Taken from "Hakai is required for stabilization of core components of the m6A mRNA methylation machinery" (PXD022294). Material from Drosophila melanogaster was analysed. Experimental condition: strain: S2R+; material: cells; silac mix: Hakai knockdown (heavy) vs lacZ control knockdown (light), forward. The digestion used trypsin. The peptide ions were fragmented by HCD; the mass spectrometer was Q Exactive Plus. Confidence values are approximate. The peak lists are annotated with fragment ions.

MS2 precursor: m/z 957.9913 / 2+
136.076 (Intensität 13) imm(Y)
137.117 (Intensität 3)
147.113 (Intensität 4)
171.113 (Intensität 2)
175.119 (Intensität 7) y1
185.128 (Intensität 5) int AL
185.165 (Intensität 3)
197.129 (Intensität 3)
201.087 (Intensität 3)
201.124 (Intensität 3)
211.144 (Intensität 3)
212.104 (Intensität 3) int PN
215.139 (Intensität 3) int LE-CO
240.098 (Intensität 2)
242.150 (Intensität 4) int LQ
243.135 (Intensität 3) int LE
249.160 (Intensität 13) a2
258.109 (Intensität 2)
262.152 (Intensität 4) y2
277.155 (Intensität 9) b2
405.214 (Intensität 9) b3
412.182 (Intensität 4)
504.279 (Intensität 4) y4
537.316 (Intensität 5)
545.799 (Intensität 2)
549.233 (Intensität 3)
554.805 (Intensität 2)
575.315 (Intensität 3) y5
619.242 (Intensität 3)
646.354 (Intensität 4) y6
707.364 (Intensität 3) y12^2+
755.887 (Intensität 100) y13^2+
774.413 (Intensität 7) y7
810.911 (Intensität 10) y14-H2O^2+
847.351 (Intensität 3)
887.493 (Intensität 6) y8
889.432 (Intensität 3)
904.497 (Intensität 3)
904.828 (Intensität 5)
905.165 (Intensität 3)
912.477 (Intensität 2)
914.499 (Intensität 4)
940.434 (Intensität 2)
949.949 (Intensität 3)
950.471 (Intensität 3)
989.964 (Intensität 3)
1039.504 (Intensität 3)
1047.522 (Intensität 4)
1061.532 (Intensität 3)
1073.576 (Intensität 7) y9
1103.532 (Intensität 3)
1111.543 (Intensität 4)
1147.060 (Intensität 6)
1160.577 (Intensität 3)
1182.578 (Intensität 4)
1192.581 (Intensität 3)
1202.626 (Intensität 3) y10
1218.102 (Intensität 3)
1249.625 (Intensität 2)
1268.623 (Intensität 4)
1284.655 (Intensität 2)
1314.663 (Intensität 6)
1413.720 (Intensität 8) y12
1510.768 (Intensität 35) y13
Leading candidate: YLQPPNEWIQAALESR - 99%
Share of listed intensity explained: 67%
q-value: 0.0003
Protein: 60S ribosomal export protein NMD3 (Nmd3, Q9UB80)
Species: Drosophila melanogaster
Measured neutral mass: 1913.968 Da
Order not shown by the fragments: Y1-L2, P5-N6, L13-E14